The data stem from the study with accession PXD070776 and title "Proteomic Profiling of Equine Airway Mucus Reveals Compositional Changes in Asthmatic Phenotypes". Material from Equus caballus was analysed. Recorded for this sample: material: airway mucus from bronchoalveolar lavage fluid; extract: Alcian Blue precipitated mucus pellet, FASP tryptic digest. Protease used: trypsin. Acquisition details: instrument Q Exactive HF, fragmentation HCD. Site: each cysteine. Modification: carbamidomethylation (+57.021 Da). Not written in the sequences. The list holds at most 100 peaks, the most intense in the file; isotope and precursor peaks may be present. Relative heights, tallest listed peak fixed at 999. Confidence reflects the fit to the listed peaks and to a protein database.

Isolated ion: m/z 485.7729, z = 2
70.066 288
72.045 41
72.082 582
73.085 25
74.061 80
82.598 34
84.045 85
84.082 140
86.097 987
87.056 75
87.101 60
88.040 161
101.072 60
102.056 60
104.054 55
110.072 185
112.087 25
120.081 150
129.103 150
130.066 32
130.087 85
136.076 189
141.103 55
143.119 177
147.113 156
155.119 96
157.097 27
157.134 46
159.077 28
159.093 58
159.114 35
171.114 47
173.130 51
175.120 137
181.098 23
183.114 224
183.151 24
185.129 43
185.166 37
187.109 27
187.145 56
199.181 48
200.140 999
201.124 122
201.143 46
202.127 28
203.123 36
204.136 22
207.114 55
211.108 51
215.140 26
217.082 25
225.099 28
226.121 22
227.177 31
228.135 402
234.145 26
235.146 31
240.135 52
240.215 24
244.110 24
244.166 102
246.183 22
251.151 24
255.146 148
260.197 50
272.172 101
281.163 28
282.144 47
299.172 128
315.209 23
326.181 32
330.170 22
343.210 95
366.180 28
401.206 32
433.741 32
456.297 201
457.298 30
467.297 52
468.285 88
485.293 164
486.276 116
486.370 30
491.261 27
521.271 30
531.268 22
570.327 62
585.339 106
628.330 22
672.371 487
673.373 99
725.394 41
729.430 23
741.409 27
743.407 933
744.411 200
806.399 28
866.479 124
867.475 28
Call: NLASELAPR
Match confidence: 0.99
Elemental formula: C41H71N13O14 | Theoretical neutral mass: 969.5243 Da | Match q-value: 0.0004 | Measured neutral mass: 969.531 Da
Labelled peaks: 175.120 is y1, 272.172 is y2, 343.210 is y3, 456.297 is y4, 585.339 is y5, 672.371 is y6, 743.407 is y7, 228.135 is b2, 299.172 is b3, 628.330 is b6, 255.146 is y2-NH3, 326.181 is y3-NH3, 725.394 is y7-H2O, 211.108 is b2-NH3, 281.163 is b3-H2O, 282.144 is b3-NH3, 87.056 is a1, 200.140 is a2, 157.134 is internal LA-CO, 159.077 is internal AS, 185.129 is internal LA, 217.082 is internal SE, 330.170 is internal SEL, 401.206 is internal LASE, 70.066 is imm. P, 84.045 is imm. E-H2O, 86.097 is imm. L/I, 102.056 is imm. E, 112.087 is imm. R-NH3, 87.101 is imm. L/I M+1, 201.143 is a2 M+1, 457.298 is y4 M+1, 673.373 is y6 M+1, 744.411 is y7 M+1